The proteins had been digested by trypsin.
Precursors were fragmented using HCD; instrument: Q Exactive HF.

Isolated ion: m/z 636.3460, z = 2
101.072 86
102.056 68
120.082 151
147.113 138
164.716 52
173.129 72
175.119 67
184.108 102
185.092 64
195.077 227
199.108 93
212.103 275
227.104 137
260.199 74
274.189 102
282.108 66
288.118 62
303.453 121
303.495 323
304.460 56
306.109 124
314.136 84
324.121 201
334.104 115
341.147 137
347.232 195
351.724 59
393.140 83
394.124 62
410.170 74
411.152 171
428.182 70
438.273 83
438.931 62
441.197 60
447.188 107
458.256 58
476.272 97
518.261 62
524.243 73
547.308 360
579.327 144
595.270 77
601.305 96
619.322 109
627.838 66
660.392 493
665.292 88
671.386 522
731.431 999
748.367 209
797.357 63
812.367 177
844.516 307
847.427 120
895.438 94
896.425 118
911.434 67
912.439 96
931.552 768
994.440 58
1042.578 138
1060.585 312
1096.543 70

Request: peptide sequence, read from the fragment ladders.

The precursor is at m/z 636.3460, its charge is 2+, and its neutral mass is 1270.677 Da.

y-ion series, C-terminus onward, starting at 19.018 (water plus a proton):
y1 147.113: +128.095 = K
y2 260.199: +113.086 = L/I
y3 347.232: +87.033 = S
y4 476.272: +129.040 = E
y5 547.308: +71.036 = A
y6 660.392: +113.084 = L/I
y7 731.431: +71.039 = A
y8 844.516: +113.085 = L/I
y9 931.552: +87.036 = S
y10 1060.585: +129.033 = E
Last y -> MH+ (whole peptide): 211.10 = a gap, perhaps N + P

Reading from the N-terminal end, the b series starts at a proton (1.007):
b2 212.103: +211.096 = a gap, perhaps N + P
b3 341.147: +129.044 = E
b4 428.182: +87.035 = S

Result: (211.096 Da)ESLALAESLK, incomplete where a mass is shown. L stands for leucine or isoleucine, which have the same mass.

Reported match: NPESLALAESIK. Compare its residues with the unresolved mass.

NP weighs 211.096, for the gap of 211.096.
Peptide mass: 1270.677 Da (calculated).

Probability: 0.99
Fragment assignments: 102.056 immonium E, 147.113 y1, 184.108 a2, 195.077 b2-17, 199.108 internal PE-28, 212.103 b2, 227.104 internal PE, 260.199 y2, 288.118 internal AES, 314.136 internal PES, 324.121 b3-17, 341.147 b3, 347.232 y3, 410.170 b4-18, 411.152 b4-17, 428.182 b4, 458.256 y4-18, 476.272 y4, 524.243 b5-17, 547.308 y5, 579.327 y11^2+, 595.270 b6-17, 627.838 precursor-17^2+, 660.392 y6, 731.431 y7, 844.516 y8, 931.552 y9, 1042.578 y10-18, 1060.585 y10
Looks chimeric with: DPM[Oxidation]EHQLQVFM[Oxidation]DEVR [z=3] - 175.119 y1, 274.189 y2, 518.261 y4, 665.292 y5, 812.367 y6, 911.434 y7